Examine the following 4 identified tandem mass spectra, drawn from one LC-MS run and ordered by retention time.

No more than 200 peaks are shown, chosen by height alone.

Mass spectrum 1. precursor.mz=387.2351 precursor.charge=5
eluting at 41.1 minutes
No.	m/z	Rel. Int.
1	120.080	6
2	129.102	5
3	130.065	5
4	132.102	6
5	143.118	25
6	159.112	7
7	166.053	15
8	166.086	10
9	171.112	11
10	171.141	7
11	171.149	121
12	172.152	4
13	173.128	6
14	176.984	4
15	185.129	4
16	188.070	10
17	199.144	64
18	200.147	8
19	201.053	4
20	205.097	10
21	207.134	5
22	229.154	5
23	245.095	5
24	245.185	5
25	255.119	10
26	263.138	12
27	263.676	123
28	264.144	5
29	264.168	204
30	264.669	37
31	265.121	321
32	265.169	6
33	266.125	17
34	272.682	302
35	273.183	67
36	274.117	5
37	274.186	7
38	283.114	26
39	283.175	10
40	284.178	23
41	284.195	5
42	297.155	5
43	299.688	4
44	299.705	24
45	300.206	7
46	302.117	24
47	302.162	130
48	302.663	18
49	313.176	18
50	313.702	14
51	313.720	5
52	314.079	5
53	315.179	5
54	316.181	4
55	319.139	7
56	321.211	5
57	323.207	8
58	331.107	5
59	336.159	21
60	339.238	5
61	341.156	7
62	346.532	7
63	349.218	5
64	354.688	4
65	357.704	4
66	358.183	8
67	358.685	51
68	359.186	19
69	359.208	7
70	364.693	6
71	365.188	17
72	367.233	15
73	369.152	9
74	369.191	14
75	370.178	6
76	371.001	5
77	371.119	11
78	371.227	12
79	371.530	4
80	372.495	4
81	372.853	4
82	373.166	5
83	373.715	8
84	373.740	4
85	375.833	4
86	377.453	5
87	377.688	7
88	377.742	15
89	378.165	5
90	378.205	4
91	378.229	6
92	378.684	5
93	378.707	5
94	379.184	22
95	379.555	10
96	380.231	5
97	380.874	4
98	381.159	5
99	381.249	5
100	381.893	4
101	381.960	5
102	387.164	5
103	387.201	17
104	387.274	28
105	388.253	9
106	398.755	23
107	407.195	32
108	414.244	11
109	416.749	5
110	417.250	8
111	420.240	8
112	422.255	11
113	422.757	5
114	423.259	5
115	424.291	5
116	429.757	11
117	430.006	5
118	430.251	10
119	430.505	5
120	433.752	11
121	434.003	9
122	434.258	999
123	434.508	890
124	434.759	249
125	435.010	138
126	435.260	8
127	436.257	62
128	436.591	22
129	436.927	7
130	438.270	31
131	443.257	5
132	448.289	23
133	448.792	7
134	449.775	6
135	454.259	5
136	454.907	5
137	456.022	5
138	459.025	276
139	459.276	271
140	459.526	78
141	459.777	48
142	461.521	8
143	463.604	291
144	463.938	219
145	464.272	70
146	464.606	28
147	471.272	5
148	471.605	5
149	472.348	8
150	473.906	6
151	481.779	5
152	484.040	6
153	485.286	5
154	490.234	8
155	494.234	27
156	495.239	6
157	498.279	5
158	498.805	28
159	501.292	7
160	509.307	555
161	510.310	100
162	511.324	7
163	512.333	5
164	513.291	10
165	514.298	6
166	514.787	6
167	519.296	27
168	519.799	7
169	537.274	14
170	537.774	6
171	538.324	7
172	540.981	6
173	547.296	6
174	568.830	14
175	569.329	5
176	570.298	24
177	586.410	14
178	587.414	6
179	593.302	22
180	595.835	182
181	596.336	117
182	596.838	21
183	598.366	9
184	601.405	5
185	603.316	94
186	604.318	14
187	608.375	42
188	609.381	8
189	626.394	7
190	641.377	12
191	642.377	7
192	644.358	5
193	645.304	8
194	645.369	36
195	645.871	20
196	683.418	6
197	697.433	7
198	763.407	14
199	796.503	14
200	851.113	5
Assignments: [(132.10, "y1+"), (272.68, "y4++"), (422.26, "y7++"), (519.30, "y9++"), (346.53, "y9+++"), (568.83, "y10++"), (379.56, "y10+++"), (417.25, "y11+++"), (436.26, "y12+++"), (199.14, "b2+"), (626.39, "b6+"), (313.70, "b6++"), (683.42, "b7+"), (796.50, "b8+"), (398.76, "b8++"), (448.29, "b9++"), (463.60, "b14+++"), (264.17, "y4-NH3++"), (641.38, "y5-H2O+"), (481.78, "y8-H2O++"), (645.37, "y12-NH3++"), (171.15, "a2+"), (266.13, "int GHA"), (284.20, "int IGL"), (315.18, "int ARS"), (371.23, "int SIGL"), (414.24, "int VARS"), (172.15, "a2+ isotope"), (200.15, "b2+ isotope"), (264.67, "y4-NH3++ isotope"), (265.17, "y4-NH3++ 2nd isotope"), (273.18, "y4++ isotope"), (422.76, "y7++ isotope"), (423.26, "y7++ 2nd isotope"), (436.59, "y12+++ isotope"), (436.93, "y12+++ 2nd isotope"), (448.79, "b9++ isotope"), (463.94, "b14+++ isotope"), (464.27, "b14+++ 2nd isotope"), (464.61, "b14+++ 3rd isotope"), (519.80, "y9++ isotope"), (569.33, "y10++ isotope"), (642.38, "y5-H2O+ isotope"), (645.87, "y12-NH3++ isotope")]
Best candidate: VVARSIGLVGHALDQKRL
Conf.: 0.90
Runners-up: nothing close
Chemical formula: C85H150N28O23
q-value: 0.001
Species: Chlamydomonas reinhardtii

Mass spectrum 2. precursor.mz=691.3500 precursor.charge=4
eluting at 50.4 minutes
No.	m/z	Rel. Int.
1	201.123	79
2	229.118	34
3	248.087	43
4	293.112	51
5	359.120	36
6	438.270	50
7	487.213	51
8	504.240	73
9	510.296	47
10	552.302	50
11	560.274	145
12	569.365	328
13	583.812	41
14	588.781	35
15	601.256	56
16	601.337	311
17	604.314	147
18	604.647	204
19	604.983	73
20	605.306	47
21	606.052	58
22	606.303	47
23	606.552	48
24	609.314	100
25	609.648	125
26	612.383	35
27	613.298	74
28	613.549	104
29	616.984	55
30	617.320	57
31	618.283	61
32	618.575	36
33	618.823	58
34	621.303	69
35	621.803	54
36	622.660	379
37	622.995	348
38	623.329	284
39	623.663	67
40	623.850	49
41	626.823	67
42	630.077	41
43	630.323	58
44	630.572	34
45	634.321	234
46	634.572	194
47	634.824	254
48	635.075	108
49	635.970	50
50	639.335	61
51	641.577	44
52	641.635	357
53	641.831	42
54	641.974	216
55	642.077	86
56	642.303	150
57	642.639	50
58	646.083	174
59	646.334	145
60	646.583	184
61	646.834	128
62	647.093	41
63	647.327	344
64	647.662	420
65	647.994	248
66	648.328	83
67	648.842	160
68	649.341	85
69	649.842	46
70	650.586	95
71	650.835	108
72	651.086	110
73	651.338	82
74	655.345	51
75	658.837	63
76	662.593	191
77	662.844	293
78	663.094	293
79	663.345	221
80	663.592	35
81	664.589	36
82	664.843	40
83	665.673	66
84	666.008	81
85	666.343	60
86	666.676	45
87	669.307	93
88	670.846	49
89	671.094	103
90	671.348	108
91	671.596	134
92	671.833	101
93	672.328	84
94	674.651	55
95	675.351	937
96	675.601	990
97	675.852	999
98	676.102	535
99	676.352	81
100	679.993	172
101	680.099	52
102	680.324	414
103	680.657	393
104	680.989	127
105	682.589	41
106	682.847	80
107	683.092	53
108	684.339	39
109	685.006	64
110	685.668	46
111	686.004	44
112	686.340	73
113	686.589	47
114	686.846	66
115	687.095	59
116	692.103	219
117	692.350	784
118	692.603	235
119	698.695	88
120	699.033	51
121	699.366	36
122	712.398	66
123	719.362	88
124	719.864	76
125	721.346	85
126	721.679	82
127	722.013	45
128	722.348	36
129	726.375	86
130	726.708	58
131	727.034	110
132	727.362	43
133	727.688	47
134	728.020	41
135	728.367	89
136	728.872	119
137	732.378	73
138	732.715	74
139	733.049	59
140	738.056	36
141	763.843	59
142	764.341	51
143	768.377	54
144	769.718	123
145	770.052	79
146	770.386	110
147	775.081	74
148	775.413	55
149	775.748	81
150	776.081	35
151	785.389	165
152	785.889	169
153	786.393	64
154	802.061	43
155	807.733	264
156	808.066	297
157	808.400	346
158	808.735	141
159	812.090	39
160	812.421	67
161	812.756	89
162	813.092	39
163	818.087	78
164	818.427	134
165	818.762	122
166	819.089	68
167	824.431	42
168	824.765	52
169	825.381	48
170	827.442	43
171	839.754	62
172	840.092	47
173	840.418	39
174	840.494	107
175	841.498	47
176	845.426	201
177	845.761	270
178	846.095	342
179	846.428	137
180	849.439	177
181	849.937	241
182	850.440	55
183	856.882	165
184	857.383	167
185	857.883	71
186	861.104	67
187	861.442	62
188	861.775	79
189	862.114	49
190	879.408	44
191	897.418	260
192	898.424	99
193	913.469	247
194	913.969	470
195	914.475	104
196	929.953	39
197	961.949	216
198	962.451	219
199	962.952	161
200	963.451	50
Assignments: [(669.31, "y5+"), (768.38, "y6+"), (897.42, "y7+"), (763.84, "y12++"), (856.88, "y13++"), (961.95, "y15++"), (641.64, "y15+++"), (684.34, "y16+++"), (769.72, "y18+++"), (807.73, "y19+++"), (606.05, "y19++++"), (845.43, "y20+++"), (634.32, "y20++++"), (662.59, "y21++++"), (229.12, "b2+"), (712.40, "b6+"), (840.49, "b7+"), (827.44, "b13++"), (622.66, "b15+++"), (665.67, "b16+++"), (698.70, "b17+++"), (732.38, "b18+++"), (775.08, "b19+++"), (818.09, "b20+++"), (861.10, "b21+++"), (293.11, "y2-H2O+"), (879.41, "y7-H2O+"), (929.95, "y15-CH4SO++"), (201.12, "a2+"), (675.35, "precursor-CH4SO++++"), (687.10, "precursor-NH3++++"), (606.30, "y19++++ isotope"), (606.55, "y19++++ 2nd isotope"), (623.00, "b15+++ isotope"), (623.33, "b15+++ 2nd isotope"), (623.66, "b15+++ 3rd isotope"), (634.57, "y20++++ isotope"), (634.82, "y20++++ 2nd isotope"), (635.08, "y20++++ 3rd isotope"), (641.97, "y15+++ isotope"), (642.30, "y15+++ 2nd isotope"), (642.64, "y15+++ 3rd isotope"), (662.84, "y21++++ isotope"), (663.09, "y21++++ 2nd isotope"), (663.35, "y21++++ 3rd isotope"), (666.01, "b16+++ isotope"), (666.34, "b16+++ 2nd isotope"), (666.68, "b16+++ 3rd isotope"), (675.60, "precursor-CH4SO++++ isotope"), (675.85, "precursor-CH4SO++++ 2nd isotope"), (676.10, "precursor-CH4SO++++ 3rd isotope"), (699.03, "b17+++ isotope"), (699.37, "b17+++ 2nd isotope"), (732.72, "b18+++ isotope"), (733.05, "b18+++ 2nd isotope"), (764.34, "y12++ isotope"), (770.05, "y18+++ isotope"), (770.39, "y18+++ 2nd isotope"), (775.41, "b19+++ isotope"), (775.75, "b19+++ 2nd isotope"), (776.08, "b19+++ 3rd isotope"), (808.07, "y19+++ isotope"), (808.40, "y19+++ 2nd isotope"), (808.74, "y19+++ 3rd isotope"), (818.43, "b20+++ isotope"), (818.76, "b20+++ 2nd isotope"), (819.09, "b20+++ 3rd isotope"), (841.50, "b7+ isotope"), (845.76, "y20+++ isotope"), (846.10, "y20+++ 2nd isotope"), (846.43, "y20+++ 3rd isotope"), (857.38, "y13++ isotope"), (857.88, "y13++ 2nd isotope"), (861.44, "b21+++ isotope"), (861.78, "b21+++ 2nd isotope"), (862.11, "b21+++ 3rd isotope"), (898.42, "y7+ isotope"), (962.45, "y15++ isotope"), (962.95, "y15++ 2nd isotope"), (963.45, "y15++ 3rd isotope")]
Best candidate: DLLNKQKPIWM[Oxidation]RNPDEVTKEEY
Conf.: 0.99
Runners-up: nothing close
Chemical formula: C122H192N32O39S
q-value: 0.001
Species: Chlamydomonas reinhardtii

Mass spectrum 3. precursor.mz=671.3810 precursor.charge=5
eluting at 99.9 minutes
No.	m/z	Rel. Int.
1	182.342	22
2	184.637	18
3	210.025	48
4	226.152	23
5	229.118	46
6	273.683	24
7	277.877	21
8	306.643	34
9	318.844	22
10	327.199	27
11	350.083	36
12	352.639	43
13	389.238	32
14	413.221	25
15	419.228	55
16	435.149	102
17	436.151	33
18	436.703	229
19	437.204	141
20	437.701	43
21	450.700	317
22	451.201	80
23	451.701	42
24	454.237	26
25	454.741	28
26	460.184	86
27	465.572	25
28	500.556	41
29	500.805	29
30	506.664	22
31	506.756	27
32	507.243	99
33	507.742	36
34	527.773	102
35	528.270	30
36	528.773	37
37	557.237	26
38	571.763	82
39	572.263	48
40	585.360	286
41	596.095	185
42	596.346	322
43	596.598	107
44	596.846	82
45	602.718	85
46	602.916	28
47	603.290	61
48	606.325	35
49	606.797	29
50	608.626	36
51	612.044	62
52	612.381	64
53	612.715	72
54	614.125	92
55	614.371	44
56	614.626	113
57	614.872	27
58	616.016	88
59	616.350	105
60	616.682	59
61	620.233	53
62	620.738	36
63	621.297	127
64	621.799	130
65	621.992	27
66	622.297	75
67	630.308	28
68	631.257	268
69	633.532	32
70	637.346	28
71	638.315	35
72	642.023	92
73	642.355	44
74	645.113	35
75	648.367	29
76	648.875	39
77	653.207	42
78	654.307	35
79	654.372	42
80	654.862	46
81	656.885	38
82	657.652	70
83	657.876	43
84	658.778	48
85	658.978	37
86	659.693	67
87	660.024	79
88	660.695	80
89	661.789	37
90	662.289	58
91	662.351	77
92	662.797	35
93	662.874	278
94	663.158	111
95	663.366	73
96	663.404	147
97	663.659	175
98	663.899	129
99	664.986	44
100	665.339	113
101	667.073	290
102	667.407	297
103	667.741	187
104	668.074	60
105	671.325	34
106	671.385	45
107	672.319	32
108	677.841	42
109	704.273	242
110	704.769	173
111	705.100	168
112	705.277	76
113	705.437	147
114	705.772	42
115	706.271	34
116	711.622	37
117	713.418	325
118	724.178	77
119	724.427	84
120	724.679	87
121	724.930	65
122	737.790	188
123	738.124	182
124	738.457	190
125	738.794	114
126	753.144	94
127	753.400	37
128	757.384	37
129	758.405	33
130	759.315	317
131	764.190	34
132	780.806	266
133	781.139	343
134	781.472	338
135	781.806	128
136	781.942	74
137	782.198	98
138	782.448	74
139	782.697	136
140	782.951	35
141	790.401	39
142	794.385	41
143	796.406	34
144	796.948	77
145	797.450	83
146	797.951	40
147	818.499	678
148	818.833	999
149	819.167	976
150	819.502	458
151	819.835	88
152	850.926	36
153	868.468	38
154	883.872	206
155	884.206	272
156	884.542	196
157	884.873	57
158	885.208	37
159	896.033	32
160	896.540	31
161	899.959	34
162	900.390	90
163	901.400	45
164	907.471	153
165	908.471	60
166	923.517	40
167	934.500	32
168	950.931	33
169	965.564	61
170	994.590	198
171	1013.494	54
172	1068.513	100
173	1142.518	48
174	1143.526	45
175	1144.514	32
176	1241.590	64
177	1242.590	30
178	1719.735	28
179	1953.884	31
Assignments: [(667.07, "y17+++"), (737.79, "y19+++"), (780.81, "y20+++"), (818.50, "y21+++"), (883.87, "y23+++"), (229.12, "b2+"), (460.18, "b4+"), (557.24, "b5+"), (704.27, "b6+"), (900.39, "b8+"), (1142.52, "b10+"), (1241.59, "b11+"), (667.41, "y17+++ isotope"), (667.74, "y17+++ 2nd isotope"), (668.07, "y17+++ 3rd isotope"), (705.28, "b6+ isotope"), (738.12, "y19+++ isotope"), (738.46, "y19+++ 2nd isotope"), (738.79, "y19+++ 3rd isotope"), (781.14, "y20+++ isotope"), (781.47, "y20+++ 2nd isotope"), (781.81, "y20+++ 3rd isotope"), (818.83, "y21+++ isotope"), (819.17, "y21+++ 2nd isotope"), (819.50, "y21+++ 3rd isotope"), (884.21, "y23+++ isotope"), (884.54, "y23+++ 2nd isotope"), (884.87, "y23+++ 3rd isotope"), (901.40, "b8+ isotope"), (1143.53, "b10+ isotope"), (1242.59, "b11+ isotope")]
Best candidate: VEAC[Carbamidomethyl]PM[Oxidation]PVLEVLPLIEEIRISRVKGKTLF
Conf.: 0.90
Runners-up: nothing close
Chemical formula: C152H258N38O42S2
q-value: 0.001
Species: Chlamydomonas reinhardtii

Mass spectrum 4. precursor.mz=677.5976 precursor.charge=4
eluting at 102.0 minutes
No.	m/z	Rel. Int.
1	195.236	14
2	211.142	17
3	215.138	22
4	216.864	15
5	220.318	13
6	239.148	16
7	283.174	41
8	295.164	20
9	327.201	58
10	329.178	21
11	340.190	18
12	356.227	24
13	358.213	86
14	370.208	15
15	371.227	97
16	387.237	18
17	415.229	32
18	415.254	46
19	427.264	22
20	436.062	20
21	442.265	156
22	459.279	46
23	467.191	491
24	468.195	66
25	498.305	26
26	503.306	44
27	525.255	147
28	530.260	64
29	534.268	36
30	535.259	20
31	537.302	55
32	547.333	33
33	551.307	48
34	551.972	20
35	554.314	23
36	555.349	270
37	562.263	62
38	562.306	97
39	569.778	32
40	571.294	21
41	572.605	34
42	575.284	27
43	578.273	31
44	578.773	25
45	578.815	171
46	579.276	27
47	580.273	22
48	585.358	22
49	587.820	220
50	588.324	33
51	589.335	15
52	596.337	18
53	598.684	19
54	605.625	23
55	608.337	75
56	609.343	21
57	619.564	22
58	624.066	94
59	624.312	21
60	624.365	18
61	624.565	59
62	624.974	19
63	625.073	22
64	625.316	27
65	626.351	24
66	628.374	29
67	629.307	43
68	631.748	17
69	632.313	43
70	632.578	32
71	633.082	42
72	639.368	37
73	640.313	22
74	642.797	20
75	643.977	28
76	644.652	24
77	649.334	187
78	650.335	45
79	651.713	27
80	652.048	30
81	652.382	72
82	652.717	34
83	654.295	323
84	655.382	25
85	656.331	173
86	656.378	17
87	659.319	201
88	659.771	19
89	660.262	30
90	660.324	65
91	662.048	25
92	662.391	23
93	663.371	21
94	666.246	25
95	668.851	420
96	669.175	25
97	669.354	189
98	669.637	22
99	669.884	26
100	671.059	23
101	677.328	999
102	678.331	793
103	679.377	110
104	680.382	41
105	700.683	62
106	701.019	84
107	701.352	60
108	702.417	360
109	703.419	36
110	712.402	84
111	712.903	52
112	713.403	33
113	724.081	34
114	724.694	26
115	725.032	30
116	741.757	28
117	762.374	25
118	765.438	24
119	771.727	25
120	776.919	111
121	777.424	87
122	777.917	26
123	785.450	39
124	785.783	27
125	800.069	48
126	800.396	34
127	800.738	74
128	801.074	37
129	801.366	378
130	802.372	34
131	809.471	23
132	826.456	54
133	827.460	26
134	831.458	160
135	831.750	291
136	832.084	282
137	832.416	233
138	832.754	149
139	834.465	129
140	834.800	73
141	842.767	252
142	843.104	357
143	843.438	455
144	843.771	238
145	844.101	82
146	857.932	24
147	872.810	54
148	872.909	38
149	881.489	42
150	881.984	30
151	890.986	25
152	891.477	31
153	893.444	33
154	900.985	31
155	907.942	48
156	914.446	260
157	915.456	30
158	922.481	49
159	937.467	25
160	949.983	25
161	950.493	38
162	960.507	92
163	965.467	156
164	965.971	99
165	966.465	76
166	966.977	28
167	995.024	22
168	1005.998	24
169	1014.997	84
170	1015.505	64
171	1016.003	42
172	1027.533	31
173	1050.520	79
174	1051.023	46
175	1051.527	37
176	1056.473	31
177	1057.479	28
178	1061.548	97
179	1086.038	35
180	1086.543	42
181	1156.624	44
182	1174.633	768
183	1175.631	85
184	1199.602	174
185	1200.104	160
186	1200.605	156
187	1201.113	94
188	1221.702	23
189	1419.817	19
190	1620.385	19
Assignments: [(537.30, "y4+"), (608.34, "y5+"), (679.38, "y6+"), (340.19, "y6++"), (712.40, "y13++"), (776.92, "y14++"), (826.46, "y15++"), (551.31, "y15+++"), (831.75, "y22+++"), (624.07, "y22++++"), (215.14, "b2+"), (554.31, "b5+"), (1056.47, "b9+"), (965.47, "b17++"), (1015.00, "b18++"), (1050.52, "b19++"), (1086.04, "b20++"), (1199.60, "b22++"), (842.77, "b23+++"), (1006.00, "b18-H2O++"), (609.34, "y5+ isotope"), (624.31, "y22++++ isotope"), (624.57, "y22++++ 2nd isotope"), (680.38, "y6+ isotope"), (712.90, "y13++ isotope"), (713.40, "y13++ 2nd isotope"), (777.42, "y14++ isotope"), (832.08, "y22+++ isotope"), (832.42, "y22+++ 2nd isotope"), (832.75, "y22+++ 3rd isotope"), (843.10, "b23+++ isotope"), (843.44, "b23+++ 2nd isotope"), (843.77, "b23+++ 3rd isotope"), (965.97, "b17++ isotope"), (966.47, "b17++ 2nd isotope"), (1015.51, "b18++ isotope"), (1016.00, "b18++ 2nd isotope"), (1051.02, "b19++ isotope"), (1051.53, "b19++ 2nd isotope"), (1057.48, "b9+ isotope"), (1086.54, "b20++ isotope"), (1200.10, "b22++ isotope"), (1200.61, "b22++ 2nd isotope"), (1201.11, "b22++ 3rd isotope")]
Best candidate: LTPLEEDEEVEFEIAKGVAANIKY
Conf.: 0.99
Runners-up: nothing close
Chemical formula: C122H191N27O42
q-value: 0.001
Species: Chlamydomonas reinhardtii

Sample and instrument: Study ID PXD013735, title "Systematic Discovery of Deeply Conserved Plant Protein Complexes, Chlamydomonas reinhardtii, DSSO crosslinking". The specimen is from Chlamydomonas reinhardtii. Native lysate fractionated on BioSep SEC-s-4000; fractions crosslinked with 0.5 mM DSSO for 1 h, ultrafiltered, reduced/alkylated, digested with trypsin or chymotrypsin, C18 desalted; Orbitrap Fusion Lumos, 135 min data-dependent MS2 (CID) and MS3 (HCD) crosslink method. Peptides were generated by digestion with chymotrypsin. Acquired on Orbitrap Fusion Lumos with CID.